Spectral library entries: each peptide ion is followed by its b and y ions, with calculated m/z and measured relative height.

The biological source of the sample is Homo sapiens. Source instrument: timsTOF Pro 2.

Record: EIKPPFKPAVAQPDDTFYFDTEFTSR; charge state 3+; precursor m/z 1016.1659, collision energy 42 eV
589.850; 5552 "b(11)++"
653.880; 7798 "b(12)++"
702.406; 5112 "b(13)++"
712.403; 2996 "b(6)+"
740.357; 3613 "y(6)+"
817.433; 5376 "b(15)++"
840.498; 2600 "b(7)+"
870.873; 7051 "y(14)++"
934.902; 10000 "y(15)++"
937.551; 3613 "b(8)+"
941.491; 6255 "b(17)++"
1002.453; 5024 "y(8)+"
1023.023; 4053 "b(18)++"
1096.557; 4539 "b(19)++"
1165.516; 4009 "y(9)+"
1204.594; 2246 "b(21)++"
1338.635; 4404 "y(23)++"
1528.659; 661 "y(12)+"

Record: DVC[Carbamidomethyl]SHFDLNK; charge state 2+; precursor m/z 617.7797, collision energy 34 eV
261.156; 5420 "y(2)+"
374.240; 4277 "y(3)+"
375.133; 7651 "b(3)+"
489.267; 7290 "y(4)+"
599.224; 7593 "b(5)+"
636.335; 10000 "y(5)+"
746.293; 3796 "b(6)+"
773.394; 6025 "y(6)+"
860.426; 5601 "y(7)+"
861.320; 8613 "b(7)+"
974.404; 4277 "b(8)+"
1020.457; 4578 "y(8)+"
1088.447; 3193 "b(9)+"

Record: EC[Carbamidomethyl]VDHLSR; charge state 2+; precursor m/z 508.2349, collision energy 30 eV
375.235; 8052 "y(3)+"
389.149; 4844 "b(3)+"
512.294; 7422 "y(4)+"
627.321; 10000 "y(5)+"
726.389; 6226 "y(6)+"
886.420; 4150 "y(7)+"

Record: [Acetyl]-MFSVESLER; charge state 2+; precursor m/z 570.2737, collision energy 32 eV
408.159; 4675 "b(3)+"
417.246; 2856 "y(3)+"
504.278; 10000 "y(4)+"
633.320; 6621 "y(5)+"
732.389; 7881 "y(6)+"
819.421; 7231 "y(7)+"
966.489; 3896 "y(8)+"

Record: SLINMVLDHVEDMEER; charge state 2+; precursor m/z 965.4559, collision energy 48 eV
304.162; 3525 "y(2)+"
428.250; 4219 "b(4)+"
433.204; 10000 "y(3)+"
559.291; 5781 "b(5)+"
564.245; 9595 "y(4)+"
658.359; 5894 "b(6)+"
679.272; 7744 "y(5)+"
771.443; 6763 "b(7)+"
808.314; 7686 "y(6)+"
1023.529; 751 "b(9)+"
1122.598; 3237 "b(10)+"
1159.468; 3005 "y(9)+"
1251.640; 520 "b(11)+"
1272.552; 2600 "y(10)+"
1371.621; 3296 "y(11)+"

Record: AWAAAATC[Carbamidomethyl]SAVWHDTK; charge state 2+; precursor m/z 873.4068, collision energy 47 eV
248.160; 10000 "y(2)+"
258.124; 5376 "b(2)+"
329.161; 6592 "b(3)+"
363.187; 6416 "y(3)+"
400.198; 2196 "b(4)+"
471.235; 6357 "b(5)+"
500.246; 6475 "y(4)+"
542.272; 4277 "b(6)+"
643.320; 3699 "b(7)+"
686.326; 6069 "y(5)+"
803.350; 2773 "b(8)+"
1103.494; 5376 "y(9)+"
1204.542; 4856 "y(10)+"
1275.579; 3296 "y(11)+"
1346.616; 1676 "y(12)+"

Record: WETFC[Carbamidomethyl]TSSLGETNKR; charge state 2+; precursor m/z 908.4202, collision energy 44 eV
316.129; 10000 "b(2)+"
417.177; 4797 "b(3)+"
518.305; 3469 "y(4)+"
647.347; 2544 "y(5)+"
704.369; 4509 "y(6)+"
817.453; 2659 "y(7)+"
904.485; 1473 "y(8)+"
991.517; 954 "y(9)+"
1092.564; 2341 "y(10)+"
1252.595; 1908 "y(11)+"
1399.663; 2428 "y(12)+"

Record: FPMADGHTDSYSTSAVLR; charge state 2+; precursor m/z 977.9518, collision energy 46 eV
376.169; 7363 "b(3)+"
562.233; 10000 "b(5)+"
733.420; 5093 "y(7)+"
756.313; 3364 "b(7)+"
857.361; 6816 "b(8)+"
896.484; 5454 "y(8)+"
972.388; 7910 "b(9)+"
983.516; 7456 "y(9)+"
1059.420; 2455 "b(10)+"
1098.543; 5273 "y(10)+"
1222.483; 4546 "b(11)+"